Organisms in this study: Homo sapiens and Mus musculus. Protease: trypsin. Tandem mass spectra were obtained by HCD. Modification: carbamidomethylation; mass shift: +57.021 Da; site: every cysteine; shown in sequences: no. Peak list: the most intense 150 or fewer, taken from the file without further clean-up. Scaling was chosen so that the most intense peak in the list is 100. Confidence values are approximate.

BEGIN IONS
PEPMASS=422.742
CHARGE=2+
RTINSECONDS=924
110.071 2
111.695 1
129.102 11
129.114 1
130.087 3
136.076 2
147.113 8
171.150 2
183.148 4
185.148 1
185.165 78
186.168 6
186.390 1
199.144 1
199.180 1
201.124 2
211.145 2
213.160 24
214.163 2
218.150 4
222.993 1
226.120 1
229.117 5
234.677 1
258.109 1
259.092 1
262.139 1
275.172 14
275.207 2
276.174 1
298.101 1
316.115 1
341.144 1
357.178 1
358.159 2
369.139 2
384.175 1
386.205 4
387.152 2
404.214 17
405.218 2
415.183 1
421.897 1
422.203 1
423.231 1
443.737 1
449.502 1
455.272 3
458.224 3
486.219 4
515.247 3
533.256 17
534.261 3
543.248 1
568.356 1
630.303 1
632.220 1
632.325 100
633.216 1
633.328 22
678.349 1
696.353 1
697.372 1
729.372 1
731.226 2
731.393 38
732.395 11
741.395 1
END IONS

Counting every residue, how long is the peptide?
Peptide length = 8 residues.

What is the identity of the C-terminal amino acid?
Lysine, written K.

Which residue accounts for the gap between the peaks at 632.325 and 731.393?
gap=99.068; residue=valine (V); residue mass=99.068

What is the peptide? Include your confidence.
IVVEEGAK (0.99)

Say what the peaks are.
129.10 = y1-H2O, 130.09 = y1-NH3, 147.11 = y1, 171.15 = internal VV-CO, 185.17 = a2, 186.17 = a2 iso1, 199.14 = internal VV, 201.12 = y2-NH3, 213.16 = b2, 214.16 = b2 iso1, 218.15 = y2, 229.12 = internal VE, 258.11 = internal EGA, 259.09 = internal EE, 275.17 = y3, 276.17 = y3 iso1, 298.10 = internal EEG-H2O, 316.12 = internal EEG, 358.16 = internal VEE, 386.21 = y4-H2O, 387.15 = internal EEGA, 404.21 = y4, 405.22 = y4 iso1, 415.18 = internal VEEG, 515.25 = y5-H2O, 533.26 = y5, 534.26 = y5 iso1, 632.33 = y6, 633.33 = y6 iso1, 731.39 = y7, 732.40 = y7 iso1

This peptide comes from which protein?
Pyruvate dehydrogenase protein X component, mitochondrial (Pdhx, Q8BKZ9, Mus musculus), residues 113 to 120.